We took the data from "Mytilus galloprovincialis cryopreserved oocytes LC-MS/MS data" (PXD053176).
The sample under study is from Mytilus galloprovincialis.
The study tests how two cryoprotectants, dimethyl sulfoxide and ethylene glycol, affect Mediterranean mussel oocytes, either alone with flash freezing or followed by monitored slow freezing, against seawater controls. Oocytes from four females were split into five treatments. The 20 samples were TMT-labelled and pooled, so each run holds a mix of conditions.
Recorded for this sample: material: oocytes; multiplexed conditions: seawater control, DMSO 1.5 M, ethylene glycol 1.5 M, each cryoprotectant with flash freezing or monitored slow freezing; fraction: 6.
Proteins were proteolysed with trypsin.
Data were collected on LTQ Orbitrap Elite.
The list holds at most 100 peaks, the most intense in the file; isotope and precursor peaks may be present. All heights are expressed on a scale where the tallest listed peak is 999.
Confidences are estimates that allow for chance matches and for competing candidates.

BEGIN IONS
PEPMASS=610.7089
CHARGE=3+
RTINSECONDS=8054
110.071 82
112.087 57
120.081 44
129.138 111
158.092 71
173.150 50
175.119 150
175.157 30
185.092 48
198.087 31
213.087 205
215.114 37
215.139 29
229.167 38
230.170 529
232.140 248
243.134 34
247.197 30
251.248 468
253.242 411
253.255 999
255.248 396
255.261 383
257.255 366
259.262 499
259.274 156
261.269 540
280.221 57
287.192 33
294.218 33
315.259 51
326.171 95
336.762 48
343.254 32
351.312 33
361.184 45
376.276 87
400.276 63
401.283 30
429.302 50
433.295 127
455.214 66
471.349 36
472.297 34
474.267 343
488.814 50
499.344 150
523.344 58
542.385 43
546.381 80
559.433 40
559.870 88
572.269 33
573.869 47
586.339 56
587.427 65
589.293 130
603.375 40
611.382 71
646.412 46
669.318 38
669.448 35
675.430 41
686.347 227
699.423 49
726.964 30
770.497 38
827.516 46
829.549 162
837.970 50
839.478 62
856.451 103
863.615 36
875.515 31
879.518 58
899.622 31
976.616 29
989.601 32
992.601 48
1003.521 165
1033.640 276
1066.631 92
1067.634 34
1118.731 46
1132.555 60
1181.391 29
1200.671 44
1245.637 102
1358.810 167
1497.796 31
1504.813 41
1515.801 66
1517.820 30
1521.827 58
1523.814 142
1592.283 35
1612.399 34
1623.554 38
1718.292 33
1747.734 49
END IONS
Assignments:
m/z 376.276: y1 +K(+229.16)
m/z 433.295: y2 +G
m/z 546.381: y3 +I
m/z 675.430: y4 +E
m/z 287.192: b1 +(+229.16)-G
m/z 400.276: b2 +I
m/z 499.344: b3 +V
m/z 669.448: b5 +IG
m/z 770.497: b6 +T
m/z 827.516: b7 +G
m/z 1200.671: y10-H2O
m/z 471.349: a3
m/z 230.170: cleaved tag
m/z 129.138: tag reporter
m/z 401.283: b2 M+1
Putative peptide: (+229.16)-GIVIGTGLNTEIGK(+229.16)
Match confidence: 0.90
Calculated mass: 1829.1028 Da | Precursor mass error: +1.1 ppm | Cleavages seen: 10 of 13 | Species: Mytilus galloprovincialis | Neutral mass: 1829.105 Da
Probably mixed in: (+229.16)-K(+229.16)IEFGLPDLEGR (3+, m/z 611.36): y1 175.119, y2 232.140, y3 361.184, y4 474.267, y5 589.293, y6 686.347, b3 829.549, y8 856.451, b4 976.616, y9 1003.521, b5 1033.640, y10 1132.555, b8 1358.810